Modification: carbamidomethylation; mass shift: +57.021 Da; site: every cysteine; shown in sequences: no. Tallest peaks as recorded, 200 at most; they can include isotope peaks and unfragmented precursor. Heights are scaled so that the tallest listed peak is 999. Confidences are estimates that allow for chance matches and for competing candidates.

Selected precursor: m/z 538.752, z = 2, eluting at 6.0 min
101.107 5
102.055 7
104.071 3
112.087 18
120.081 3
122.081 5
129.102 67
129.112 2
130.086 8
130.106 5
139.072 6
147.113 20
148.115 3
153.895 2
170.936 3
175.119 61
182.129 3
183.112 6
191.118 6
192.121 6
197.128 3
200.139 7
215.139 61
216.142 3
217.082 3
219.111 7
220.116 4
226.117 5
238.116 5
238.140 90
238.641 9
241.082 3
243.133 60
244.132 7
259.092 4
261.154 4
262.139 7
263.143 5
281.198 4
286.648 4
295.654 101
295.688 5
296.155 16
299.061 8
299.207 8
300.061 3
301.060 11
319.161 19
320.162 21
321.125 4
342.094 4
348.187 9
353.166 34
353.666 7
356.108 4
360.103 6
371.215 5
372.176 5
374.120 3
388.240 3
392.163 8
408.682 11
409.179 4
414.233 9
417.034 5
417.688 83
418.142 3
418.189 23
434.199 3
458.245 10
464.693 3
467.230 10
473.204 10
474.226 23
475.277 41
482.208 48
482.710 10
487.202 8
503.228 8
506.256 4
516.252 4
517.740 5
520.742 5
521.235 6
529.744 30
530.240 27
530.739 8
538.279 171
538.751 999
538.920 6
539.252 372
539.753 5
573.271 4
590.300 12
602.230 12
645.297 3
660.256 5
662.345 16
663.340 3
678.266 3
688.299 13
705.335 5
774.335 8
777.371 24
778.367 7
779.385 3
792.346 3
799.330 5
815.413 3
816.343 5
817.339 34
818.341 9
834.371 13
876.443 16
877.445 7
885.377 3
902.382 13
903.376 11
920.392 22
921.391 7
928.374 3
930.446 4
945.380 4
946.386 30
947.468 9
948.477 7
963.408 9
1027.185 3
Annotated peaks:
175.119 → y1
388.240 → y3
475.277 → y4
238.140 → y4²⁺
590.300 → y5
295.654 → y5²⁺
353.166 → y6²⁺
834.371 → y7
417.688 → y7²⁺
963.408 → y8
482.208 → y8²⁺
243.133 → b2
372.176 → b3
487.202 → b4
602.230 → b5
902.382 → b8
371.215 → y3-NH3
458.245 → y4-NH3
573.271 → y5-NH3
286.648 → y5-H2O²⁺
688.299 → y6-NH3
817.339 → y7-NH3
408.682 → y7-H2O²⁺
946.386 → y8-NH3
473.204 → y8-H2O²⁺
215.139 → a2
529.744 → precursor-H2O²⁺
538.751 → precursor²⁺
241.082 → int. EE-H2O
259.092 → int. EE
342.094 → int. EDD-H2O
356.108 → int. EED-H2O
360.103 → int. EDD
374.120 → int. EED
102.055 → imm(E)
112.087 → imm(R-NH3)
129.112 → imm(R)
216.142 → a2 isotope
238.641 → y4²⁺ isotope
296.155 → y5²⁺ isotope
353.666 → y6²⁺ isotope
418.189 → y7²⁺ isotope
482.710 → y8²⁺ isotope
539.252 → precursor²⁺ isotope
539.753 → precursor²⁺ 2nd isotope
818.341 → y7-NH3 isotope
Call: IEEDDSGRR
Chance of being right: 0.99
Mods: none
Elemental formula: C41H69N15O19
Intensity explained: 74%
Bonds covered: 7 of 8
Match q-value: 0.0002
Neutral mass: 1075.489 Da
Order not shown by the fragments: G7-R8

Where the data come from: Origin (species): Marchantia polymorpha. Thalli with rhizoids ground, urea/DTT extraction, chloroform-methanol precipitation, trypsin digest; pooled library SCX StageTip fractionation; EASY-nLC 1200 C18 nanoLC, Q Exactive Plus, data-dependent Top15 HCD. The sample: run type: fraction series; material: thallus with rhizoids; pooled conditions: Tak-1, Tak-2, Mpfer-1, Mpmri-1; extract: strong cation exchange fractionation; fraction: SCX fraction 6. Digestion protease: trypsin. Run on Q Exactive Plus, fragmented with HCD.